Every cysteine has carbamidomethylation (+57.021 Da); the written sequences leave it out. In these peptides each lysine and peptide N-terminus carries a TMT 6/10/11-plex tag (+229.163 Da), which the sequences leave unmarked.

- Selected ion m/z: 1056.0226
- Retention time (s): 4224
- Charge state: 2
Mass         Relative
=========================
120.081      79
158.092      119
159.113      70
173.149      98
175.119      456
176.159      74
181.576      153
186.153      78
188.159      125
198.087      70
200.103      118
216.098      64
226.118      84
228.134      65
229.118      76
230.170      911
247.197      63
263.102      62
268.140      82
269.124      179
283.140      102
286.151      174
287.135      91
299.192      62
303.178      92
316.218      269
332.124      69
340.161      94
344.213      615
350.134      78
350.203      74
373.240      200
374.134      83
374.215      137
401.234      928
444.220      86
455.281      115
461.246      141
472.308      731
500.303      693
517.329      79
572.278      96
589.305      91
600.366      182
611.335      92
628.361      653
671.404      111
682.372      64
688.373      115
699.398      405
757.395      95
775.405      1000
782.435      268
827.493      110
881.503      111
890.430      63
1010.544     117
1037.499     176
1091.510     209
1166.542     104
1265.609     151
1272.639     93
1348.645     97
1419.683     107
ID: NGVQAM[+15.9949]VEFDSVQSAQR, probability 99%
Share of listed intensity explained: 86%
Backbone bonds with an ion: 16 of 16
Source protein: Heterogeneous nuclear ribonucleoprotein L (Hnrnpl, Q8R081)
Position in protein: 227-243
Order taken from the database: none
Peaks accounted for: 775.41 -> y7, 401.23 -> b2, 230.17 -> cleaved tag, 472.31 -> a3, 500.30 -> b3, 628.36 -> b4, 344.21 -> b1, 175.12 -> y1, 699.40 -> b5, 316.22 -> a1, 782.44 -> b6-64, 373.24 -> a2, 600.37 -> a4, 269.12 -> int. QSA-18, 1037.50 -> y9, 286.15 -> y2-17, 1265.61 -> y11, 461.25 -> y4, 374.22 -> y3, 158.09 -> y1-17, 200.10 -> int. QA, 1010.54 -> b8-64, 688.37 -> y6, 881.50 -> b7-64, 671.40 -> a5, 1419.68 -> y13-64, 1166.54 -> y10, 1348.65 -> y12-64, 572.28 -> y5-17, 757.40 -> y7-18, 1272.64 -> b10-64, 303.18 -> y2, 611.34 -> b4-17, 287.14 -> int. QSA, 589.31 -> y5, 444.22 -> y4-17, 120.08 -> imm F, 350.13 -> int. FDS, 229.12 -> int. VE, 198.09 -> int. QS-18, 332.12 -> int. FDS-18, 228.13 -> int. VQ, 216.10 -> int. QS, 682.37 -> b5-17, 890.43 -> y8, 263.10 -> int. FD

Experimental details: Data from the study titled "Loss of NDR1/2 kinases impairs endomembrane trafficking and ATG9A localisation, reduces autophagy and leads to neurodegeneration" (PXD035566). The sample material stems from Mus musculus. Sample conditions: strain: C57BL/6J background; material: hippocampus; time: postnatal day 20; extract: total proteome (phospho-enrichment flow-through), high-pH reversed-phase fraction; tmt mix: 5 control and 5 Ndr1/2 double knockout hippocampi; fraction: high-pH fraction 4. Digest: trypsin. These are HCD spectra acquired on Orbitrap Eclipse.